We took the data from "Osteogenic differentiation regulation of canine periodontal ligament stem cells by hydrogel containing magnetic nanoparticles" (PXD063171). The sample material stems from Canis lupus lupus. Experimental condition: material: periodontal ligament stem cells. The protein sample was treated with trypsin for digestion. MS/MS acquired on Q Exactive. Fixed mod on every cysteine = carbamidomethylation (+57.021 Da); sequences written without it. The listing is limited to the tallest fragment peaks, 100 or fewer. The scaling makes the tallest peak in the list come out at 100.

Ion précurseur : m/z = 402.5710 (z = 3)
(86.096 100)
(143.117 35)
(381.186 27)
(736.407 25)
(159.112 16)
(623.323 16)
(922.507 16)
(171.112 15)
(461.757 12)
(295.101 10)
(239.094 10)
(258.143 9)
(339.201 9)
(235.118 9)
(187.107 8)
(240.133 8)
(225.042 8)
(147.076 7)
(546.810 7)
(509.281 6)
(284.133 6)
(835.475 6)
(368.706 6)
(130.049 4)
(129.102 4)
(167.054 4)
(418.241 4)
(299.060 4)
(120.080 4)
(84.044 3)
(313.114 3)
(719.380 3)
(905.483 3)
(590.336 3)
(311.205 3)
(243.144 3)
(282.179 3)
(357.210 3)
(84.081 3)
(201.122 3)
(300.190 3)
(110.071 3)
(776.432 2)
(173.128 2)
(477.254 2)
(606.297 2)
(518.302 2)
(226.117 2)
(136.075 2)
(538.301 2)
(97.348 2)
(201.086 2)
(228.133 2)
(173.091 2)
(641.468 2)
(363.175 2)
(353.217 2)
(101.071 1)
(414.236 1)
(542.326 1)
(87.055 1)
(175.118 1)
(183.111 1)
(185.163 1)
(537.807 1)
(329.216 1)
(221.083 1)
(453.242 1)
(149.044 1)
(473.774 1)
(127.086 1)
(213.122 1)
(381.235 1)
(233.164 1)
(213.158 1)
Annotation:
147.08: y1 +Q
284.13: y2 +H
381.19: y3 +P
509.28: y4 +K
623.32: y5 +N
736.41: y6 +L
368.71: y6^2
835.48: y7 +V
418.24: y7^2
922.51: y8 +S
461.76: y8^2
518.30: y9^2 +I
546.81: y10^2 +G
171.11: b2 +LG
130.05: y1-NH3
363.18: y3-H2O
606.30: y5-NH3
719.38: y6-NH3
905.48: y8-NH3
453.24: y8-NH3^2
537.81: y10-H2O^2
538.30: y10-NH3^2
353.22: b4-H2O
143.12: a2
159.11: internal SV-CO
173.13: internal IS-CO
183.11: internal IS-H2O
185.16: internal VL-CO
187.11: internal SV
201.12: internal IS
213.16: internal VL
228.13: internal LN
235.12: internal PH
240.13: internal GIS-H2O
243.14: internal NK
258.14: internal GIS
282.18: internal ISV-H2O
300.19: internal ISV
357.21: internal GISV
414.24: internal SVLN
477.25: internal NKPH
84.04: imm(Q-NH3)
84.08: imm(K-NH3)
86.10: imm(L/I)
87.06: imm(N)
101.07: imm(Q)
110.07: imm(H)
Call: LGISVLNKPHQ (almost certain)
Mass error: -1.4 ppm
Share of listed intensity explained: 82%
Measured neutral mass: 1204.691 Da
Order not fixed by the main ion series: none